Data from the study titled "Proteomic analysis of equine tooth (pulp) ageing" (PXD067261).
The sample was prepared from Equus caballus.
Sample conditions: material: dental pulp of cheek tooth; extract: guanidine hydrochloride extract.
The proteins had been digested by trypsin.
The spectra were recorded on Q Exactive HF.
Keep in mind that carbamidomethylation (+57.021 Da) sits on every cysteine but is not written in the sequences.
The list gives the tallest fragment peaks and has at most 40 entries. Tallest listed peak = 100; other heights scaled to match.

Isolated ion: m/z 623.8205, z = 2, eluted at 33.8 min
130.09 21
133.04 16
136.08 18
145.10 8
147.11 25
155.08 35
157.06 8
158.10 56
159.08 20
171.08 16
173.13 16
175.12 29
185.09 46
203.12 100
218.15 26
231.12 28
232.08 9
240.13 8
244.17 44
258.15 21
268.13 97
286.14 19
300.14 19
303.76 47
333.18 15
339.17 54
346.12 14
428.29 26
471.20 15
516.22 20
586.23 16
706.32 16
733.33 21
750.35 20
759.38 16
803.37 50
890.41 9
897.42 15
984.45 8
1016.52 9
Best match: MVSAVACANVPK, 0.90
Mods: only the fixed ones; Calculated monoisotopic mass: 1245.6210 Da; Bond coverage: 4 of 11; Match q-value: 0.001; Source protein: Methylcrotonoyl-CoA carboxylase beta chain, mitochondrial (MCCC2, A0A9L0TPF2); Protein positions: 425-436; Species: Equus caballus; Measured neutral mass: 1245.626 Da; Stretches of unproven order: M1-V2, S3-V5, A6-V10
Matched peaks: 147.11 -> y(1) | 244.17 -> y(2) | 759.38 -> y(7) | 1016.52 -> y(10) | 231.12 -> b(2) | 130.09 -> y(1)-NH3 | 300.14 -> b(3)-H2O | 203.12 -> a(2) | 240.13 -> int(VSA-H2O) | 258.15 -> int(VSA) | 346.12 -> int(CAN) | 133.04 -> immonium C(cam)